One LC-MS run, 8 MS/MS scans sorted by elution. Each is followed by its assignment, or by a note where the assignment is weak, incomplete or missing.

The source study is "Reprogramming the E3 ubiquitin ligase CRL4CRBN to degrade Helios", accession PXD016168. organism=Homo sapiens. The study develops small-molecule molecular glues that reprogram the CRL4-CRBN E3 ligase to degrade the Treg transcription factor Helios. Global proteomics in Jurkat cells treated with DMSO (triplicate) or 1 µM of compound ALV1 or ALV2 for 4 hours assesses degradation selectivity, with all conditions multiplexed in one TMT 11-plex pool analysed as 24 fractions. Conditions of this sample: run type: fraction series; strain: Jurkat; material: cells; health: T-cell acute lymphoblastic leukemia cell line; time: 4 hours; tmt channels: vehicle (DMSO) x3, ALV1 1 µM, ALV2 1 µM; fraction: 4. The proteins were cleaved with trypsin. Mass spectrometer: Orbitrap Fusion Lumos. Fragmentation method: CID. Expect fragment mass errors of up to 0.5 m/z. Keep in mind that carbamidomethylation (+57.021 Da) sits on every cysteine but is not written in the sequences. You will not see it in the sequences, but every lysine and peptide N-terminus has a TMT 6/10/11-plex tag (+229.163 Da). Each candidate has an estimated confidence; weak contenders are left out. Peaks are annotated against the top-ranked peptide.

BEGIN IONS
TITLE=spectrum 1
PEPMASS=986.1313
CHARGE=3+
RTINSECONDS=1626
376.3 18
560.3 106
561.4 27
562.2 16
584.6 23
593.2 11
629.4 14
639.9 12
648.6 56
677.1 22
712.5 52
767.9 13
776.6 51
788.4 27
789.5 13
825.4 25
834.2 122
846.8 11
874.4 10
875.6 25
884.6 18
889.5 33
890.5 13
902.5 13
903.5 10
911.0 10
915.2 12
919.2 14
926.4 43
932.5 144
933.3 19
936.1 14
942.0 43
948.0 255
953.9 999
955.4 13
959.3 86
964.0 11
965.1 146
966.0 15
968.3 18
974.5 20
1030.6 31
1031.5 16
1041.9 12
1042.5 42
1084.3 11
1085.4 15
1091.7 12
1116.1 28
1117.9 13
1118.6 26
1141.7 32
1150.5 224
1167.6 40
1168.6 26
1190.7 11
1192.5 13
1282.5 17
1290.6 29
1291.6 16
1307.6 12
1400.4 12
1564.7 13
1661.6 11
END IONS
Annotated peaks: y3 = 560.3, y9 = 1290.6, b5 = 788.4, b7 = 1030.6, b8 = 1167.6, b8^2+ = 584.6, b9^2+ = 648.6, b10^2+ = 677.1, b11^2+ = 712.5, b12^2+ = 776.6, b13^2+ = 834.2, y4-H3PO4 = 629.4, y6-H3PO4 = 889.5, y10-H3PO4 = 1307.6, b14-H2O^2+ = 875.6, b8-NH3 or b19-H3PO4^2+ = 1150.5, precursor-H3PO4^3+ = 953.9, y3 M+1 = 561.4, b5 M+1 = 789.5, y6-H3PO4 M+1 = 890.5, b7 M+1 = 1031.5, b8 M+1 = 1168.6, y9 M+1 = 1291.6
Call: STQIENQHQGAQDTSDLM(+15.99)S(+79.97)PSK
Certainty: probable
Modified residues: oxidation on M18 and phosphorylation on S19; Molecular formula: C112[13C]8H197N32[15N]2O48PS; Theoretical neutral mass: 2955.3687 Da; Source protein: Integrator complex subunit 10 (INTS10, Q9NVR2)

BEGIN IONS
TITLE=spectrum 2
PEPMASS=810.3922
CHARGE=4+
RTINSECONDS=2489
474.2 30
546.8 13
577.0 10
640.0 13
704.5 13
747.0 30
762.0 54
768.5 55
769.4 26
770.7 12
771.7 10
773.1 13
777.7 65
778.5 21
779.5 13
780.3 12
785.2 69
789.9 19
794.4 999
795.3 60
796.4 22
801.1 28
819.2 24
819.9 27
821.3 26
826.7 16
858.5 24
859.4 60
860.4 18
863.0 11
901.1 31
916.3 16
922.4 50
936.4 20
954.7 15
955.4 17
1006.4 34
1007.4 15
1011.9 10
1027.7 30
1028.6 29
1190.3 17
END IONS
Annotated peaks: y7 = 859.4, y12^2+ = 801.1, b2 = 474.2, b5 = 821.3, b6 = 936.4, y7 M+1 = 860.4
Call: EDSMEDRGEEDDSLAIKPPQQM(+15.99)SR via the M+1 peak
Certainty: secure
Modified residues: oxidation on M22; Molecular formula: C126[13C]8H219N35[15N]2O51S2; Theoretical neutral mass: 3236.5331 Da

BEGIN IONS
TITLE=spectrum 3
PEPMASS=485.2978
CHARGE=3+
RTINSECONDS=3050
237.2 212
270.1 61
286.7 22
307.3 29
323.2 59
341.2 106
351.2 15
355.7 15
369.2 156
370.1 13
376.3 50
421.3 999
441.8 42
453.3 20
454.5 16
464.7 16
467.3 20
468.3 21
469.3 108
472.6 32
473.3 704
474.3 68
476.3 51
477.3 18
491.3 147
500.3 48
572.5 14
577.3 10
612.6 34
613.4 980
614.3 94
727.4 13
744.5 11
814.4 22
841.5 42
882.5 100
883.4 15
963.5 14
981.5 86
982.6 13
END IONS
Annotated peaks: y1 = 376.3, y2 = 473.3, y2^2+ = 237.2, y3^2+ = 286.7, y5 = 744.5, y6 = 841.5, y6^2+ = 421.3, b3 = 500.3, b4 = 613.4, b7 = 882.5, b7^2+ = 441.8, b8 = 981.5, b8^2+ = 491.3, y2 M+1 = 474.3, b4 M+1 = 614.3, b7 M+1 = 883.4, b8 M+1 = 982.6
Call: AQALPN(+0.98)GVPK
Certainty: probable
Modified residues: deamidation on N6; Molecular formula: C60[13C]8H114N14[15N]2O18; Theoretical neutral mass: 1452.8706 Da; Source protein: (E3-independent) E2 ubiquitin-conjugating enzyme (UBE2O, Q9C0C9)

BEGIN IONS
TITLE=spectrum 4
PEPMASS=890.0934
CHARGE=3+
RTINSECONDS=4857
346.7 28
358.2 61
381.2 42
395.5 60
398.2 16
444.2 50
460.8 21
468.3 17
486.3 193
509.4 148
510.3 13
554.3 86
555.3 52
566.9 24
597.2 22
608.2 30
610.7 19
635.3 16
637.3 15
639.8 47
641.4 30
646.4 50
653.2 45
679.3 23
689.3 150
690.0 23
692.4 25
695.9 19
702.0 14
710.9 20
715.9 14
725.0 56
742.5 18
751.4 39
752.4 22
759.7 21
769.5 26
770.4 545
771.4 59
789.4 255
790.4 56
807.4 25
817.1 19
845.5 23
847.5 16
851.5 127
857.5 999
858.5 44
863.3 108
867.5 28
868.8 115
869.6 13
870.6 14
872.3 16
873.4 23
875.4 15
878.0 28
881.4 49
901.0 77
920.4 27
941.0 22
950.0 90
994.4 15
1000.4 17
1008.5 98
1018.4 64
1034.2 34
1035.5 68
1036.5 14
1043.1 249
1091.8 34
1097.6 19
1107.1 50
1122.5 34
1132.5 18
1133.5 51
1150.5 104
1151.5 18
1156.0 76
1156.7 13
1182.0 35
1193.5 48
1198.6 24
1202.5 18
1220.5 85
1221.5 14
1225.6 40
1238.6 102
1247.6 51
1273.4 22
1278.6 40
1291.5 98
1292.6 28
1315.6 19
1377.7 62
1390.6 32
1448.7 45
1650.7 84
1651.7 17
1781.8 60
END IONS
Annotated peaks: y4 = 486.3, y5 = 653.2, y7^2+ = 444.2, y8 = 1018.4, y9 = 1133.5, y10 = 1220.5, y11 = 1291.5, y11^2+ = 646.4, y12 = 1390.6, y17^2+ = 950.0, y21^2+ = 1156.0, b1 = 358.2, b3 = 554.3, b4 = 641.4, b5 = 770.4, b6 = 867.5, b9 = 1150.5, b10 = 1278.6, b11 = 1377.7, b11^2+ = 689.3, b12 = 1448.7, b12^2+ = 725.0, b14 = 1650.7, b15 = 1781.8, b17^2+ = 1008.5, b21^2+ = 1247.6, y6-H3PO4 = 692.4, y6-H3PO4^2+ = 346.7, y7-H3PO4 = 789.4, y8-H3PO4 = 920.4, y8-H3PO4^2+ = 460.8, y10-H3PO4 = 1122.5, y11-H3PO4 = 1193.5, y11-H3PO4^2+ = 597.2, y17-H3PO4^2+ = 901.0, y21-H3PO4^2+ = 1107.1, b18-H3PO4^2+ = 1043.1, b20-H2O^2+ = 1182.0, b21-H3PO4^2+ = 1198.6, b21-H2O^2+ = 1238.6, precursor-H3PO4^3+ = 857.5, b5 M+1 = 771.4, b9 M+1 = 1151.5, y10 M+1 = 1221.5, b14 M+1 = 1651.7
Call: QPVSEPPADQVASDMPHS(+79.97)PTLR
Certainty: secure
Modified residues: phosphorylation on S18; Molecular formula: C108[13C]4H180N30[15N]O40PS; Theoretical neutral mass: 2667.2567 Da; Source protein: BCL-6 corepressor (BCOR, Q6W2J9)

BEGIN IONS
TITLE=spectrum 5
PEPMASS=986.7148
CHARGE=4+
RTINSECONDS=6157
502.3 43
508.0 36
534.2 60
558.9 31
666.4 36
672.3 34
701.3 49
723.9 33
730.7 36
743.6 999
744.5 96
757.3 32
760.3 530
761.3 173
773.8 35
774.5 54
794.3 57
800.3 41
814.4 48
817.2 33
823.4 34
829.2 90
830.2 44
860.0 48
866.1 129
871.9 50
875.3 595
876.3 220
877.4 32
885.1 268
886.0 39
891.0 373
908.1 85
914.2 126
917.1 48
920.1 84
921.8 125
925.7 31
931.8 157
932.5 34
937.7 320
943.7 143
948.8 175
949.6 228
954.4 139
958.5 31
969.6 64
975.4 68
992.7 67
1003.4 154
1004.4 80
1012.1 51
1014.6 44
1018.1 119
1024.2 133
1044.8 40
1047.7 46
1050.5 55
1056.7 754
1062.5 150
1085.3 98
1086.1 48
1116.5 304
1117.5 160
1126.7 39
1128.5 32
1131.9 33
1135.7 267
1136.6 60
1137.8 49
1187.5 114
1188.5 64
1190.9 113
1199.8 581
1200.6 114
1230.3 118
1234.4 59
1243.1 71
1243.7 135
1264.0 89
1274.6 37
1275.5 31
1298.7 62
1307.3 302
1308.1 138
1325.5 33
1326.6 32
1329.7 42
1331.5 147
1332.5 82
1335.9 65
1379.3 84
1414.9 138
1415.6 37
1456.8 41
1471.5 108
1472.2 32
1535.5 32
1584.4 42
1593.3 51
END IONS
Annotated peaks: y4 = 534.2, y6 = 760.3, y7 = 875.3, y8 = 1003.4, y9 = 1116.5, y10 = 1187.5, y11 = 1274.6, y12 = 1331.5, y14^2+ = 773.8, y17^2+ = 917.1, y23^2+ = 1230.3, b5 = 701.3, b6 = 814.4, b8 = 1014.6, b11 = 1329.7, b12^2+ = 743.6, b15^2+ = 885.1, b17^2+ = 992.7, b18^2+ = 1056.7, b19^2+ = 1085.3, b20^2+ = 1135.7, b21^2+ = 1199.8, b22^2+ = 1243.1, b23^2+ = 1307.3, b25^2+ = 1379.3, b26^2+ = 1414.9, b27^2+ = 1471.5, y17-H2O^2+ = 908.1, y6 M+1 = 761.3, y7 M+1 = 876.3, y8 M+1 = 1004.4, y9 M+1 = 1117.5, y10 M+1 = 1188.5, y11 M+1 = 1275.5, y12 M+1 = 1332.5
Call: EAASLLEAGEERPGEQSQGTQSQGSALQDPECFAH
Certainty: secure
Modified residues: only the fixed ones; Molecular formula: C160[13C]4H256N47[15N]O63S; Theoretical neutral mass: 3942.8129 Da; Source protein: Menin (MEN1, O00255)

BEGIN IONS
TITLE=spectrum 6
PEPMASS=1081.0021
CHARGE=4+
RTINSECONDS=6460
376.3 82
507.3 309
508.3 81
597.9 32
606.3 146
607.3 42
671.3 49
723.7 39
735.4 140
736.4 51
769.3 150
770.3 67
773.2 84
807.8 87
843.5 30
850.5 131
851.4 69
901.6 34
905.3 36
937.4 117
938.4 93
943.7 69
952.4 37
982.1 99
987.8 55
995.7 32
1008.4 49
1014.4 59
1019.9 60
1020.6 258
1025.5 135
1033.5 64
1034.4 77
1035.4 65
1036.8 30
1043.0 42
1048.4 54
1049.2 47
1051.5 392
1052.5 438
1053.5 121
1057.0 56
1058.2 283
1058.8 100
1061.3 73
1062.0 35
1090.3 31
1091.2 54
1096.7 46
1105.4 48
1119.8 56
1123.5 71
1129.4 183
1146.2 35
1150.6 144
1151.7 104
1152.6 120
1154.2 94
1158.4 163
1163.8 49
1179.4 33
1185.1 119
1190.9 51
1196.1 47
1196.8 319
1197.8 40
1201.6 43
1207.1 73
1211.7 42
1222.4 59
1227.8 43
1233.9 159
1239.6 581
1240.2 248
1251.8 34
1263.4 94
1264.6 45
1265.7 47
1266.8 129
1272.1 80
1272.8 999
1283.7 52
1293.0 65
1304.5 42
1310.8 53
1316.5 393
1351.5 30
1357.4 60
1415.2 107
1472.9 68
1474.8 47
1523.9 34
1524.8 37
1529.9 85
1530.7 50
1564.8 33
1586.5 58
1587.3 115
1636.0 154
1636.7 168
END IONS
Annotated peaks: y1 = 376.3, y2 = 507.3, y3 = 606.3, y4 = 735.4, y5 = 850.5, y6 = 937.4, y7 = 1051.5, y8 = 1150.6, b20^2+ = 1154.2, b21^3+ = 807.8, b25^3+ = 982.1, b26^2+ = 1529.9, b28^2+ = 1636.0, y7-H2O = 1033.5, b5-NH3 = 769.3, a13 = 1523.9, b28-H3PO4^3+ or b27^3+ = 1058.2, b33-H3PO4^3+ or b32^3+ = 1239.6, y3 M+1 = 607.3, y4 M+1 = 736.4, b5-NH3 M+1 = 770.3, y5 M+1 = 851.4, y8 M+1 = 1151.7
Call: RTSDPSAAVNHVSSTTS(+79.97)LGENYEDDDLVNSDEVMK
Certainty: outside chance
Also possible: RTSDPSAAVNHVSS(+79.97)TTSLGENYEDDDLVNSDEVMK (outside chance); RTSDPSAAVNHVS(+79.97)STTSLGENYEDDDLVNSDEVMK (outside chance); RTSDPSAAVNHVSSTT(+79.97)SLGENYEDDDLVNSDEVMK (outside chance)

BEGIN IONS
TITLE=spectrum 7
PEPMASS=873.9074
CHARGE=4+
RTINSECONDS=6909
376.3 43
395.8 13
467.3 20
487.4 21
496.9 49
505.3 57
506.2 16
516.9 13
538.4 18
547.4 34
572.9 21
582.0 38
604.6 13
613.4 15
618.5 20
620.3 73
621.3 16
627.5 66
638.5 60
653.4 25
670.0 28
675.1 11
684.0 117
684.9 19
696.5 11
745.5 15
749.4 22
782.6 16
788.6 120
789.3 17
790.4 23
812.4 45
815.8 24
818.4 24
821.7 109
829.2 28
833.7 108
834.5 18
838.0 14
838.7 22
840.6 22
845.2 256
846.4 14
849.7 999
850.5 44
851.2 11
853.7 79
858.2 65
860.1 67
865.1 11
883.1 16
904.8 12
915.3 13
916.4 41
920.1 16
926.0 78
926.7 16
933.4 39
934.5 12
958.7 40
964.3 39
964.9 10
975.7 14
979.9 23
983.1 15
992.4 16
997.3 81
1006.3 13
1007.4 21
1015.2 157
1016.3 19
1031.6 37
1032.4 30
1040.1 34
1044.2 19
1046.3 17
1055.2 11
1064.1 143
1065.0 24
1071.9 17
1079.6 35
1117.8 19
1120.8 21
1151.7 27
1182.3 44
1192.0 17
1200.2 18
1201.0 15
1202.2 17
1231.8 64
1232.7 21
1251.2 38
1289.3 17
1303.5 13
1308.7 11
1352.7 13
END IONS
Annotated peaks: y1 = 376.3, y2 = 505.3, y3 = 620.3, y4 = 749.4, y5 = 916.4, y6 = 1031.6, y15^2+ = 1064.1, y18^2+ = 1251.2, b3 = 653.4, b4 = 790.4, b9^2+ = 684.0, b17^2+ = 1182.3, b17^3+ = 788.6, b18^2+ = 1231.8, b18^3+ = 821.7, b22^3+ = 997.3, y5-H3PO4 = 818.4, y6-H3PO4 = 933.4, y6-H3PO4^2+ = 467.3, y17-H3PO4^2+ = 1151.7, y15-H3PO4^2+ or y14^2+ = 1015.2, precursor-H3PO4^4+ = 849.7, y3 M+1 = 621.3, y6-H3PO4 M+1 = 934.5
Call: LYFHSDTCLPLRPQEM(+15.99)EVDS(+79.97)EDEK
Certainty: secure
Modified residues: oxidation on M16 and phosphorylation on S20; Molecular formula: C142[13C]8H233N34[15N]2O53PS2; Theoretical neutral mass: 3491.6032 Da; Source protein: Polycomb protein SUZ12 (SUZ12, Q15022)

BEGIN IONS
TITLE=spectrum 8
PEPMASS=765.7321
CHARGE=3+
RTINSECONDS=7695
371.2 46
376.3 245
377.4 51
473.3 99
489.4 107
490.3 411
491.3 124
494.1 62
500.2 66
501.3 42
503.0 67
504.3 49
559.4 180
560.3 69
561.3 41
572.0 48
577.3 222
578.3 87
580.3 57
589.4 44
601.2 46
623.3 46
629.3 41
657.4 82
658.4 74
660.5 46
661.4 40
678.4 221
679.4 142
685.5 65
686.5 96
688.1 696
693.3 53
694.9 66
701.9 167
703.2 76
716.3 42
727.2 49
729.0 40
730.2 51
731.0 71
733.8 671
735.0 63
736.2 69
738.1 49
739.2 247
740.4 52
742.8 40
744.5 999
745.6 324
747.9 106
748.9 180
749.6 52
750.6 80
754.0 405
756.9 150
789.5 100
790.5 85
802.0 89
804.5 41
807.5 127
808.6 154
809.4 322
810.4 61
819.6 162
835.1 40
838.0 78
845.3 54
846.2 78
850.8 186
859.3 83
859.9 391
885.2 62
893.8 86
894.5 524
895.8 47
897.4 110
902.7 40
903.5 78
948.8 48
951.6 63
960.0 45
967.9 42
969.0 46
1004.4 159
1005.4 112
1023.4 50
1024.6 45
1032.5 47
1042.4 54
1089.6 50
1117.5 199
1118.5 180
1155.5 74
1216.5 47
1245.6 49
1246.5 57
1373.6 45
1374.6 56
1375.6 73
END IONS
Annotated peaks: y1 = 376.3, y2 = 490.3, y3 = 577.3, y4 = 678.4, y5 = 807.5, y8^2+ = 589.4, b2 = 473.3, b5 = 804.5, b7 = 1004.4, b8 = 1117.5, b9 = 1245.6, b9^2+ = 623.3, b10 = 1374.6, b10^2+ = 688.1, b11^2+ = 744.5, b13^2+ = 859.9, y5-H2O = 789.5, b8^2+ or y3-H2O = 559.4, y1 M+1 = 377.4, y2 M+1 = 491.3, y3 M+1 = 578.3, b7 M+1 = 1005.4
Call: ENESDSLIQELETSNK via the M+1 peak
Certainty: secure
Modified residues: only the fixed ones; Molecular formula: C90[13C]8H162N22[15N]2O38; Theoretical neutral mass: 2293.1691 Da; Source protein: Kinesin-like protein KIF20B (KIF20B, Q96Q89)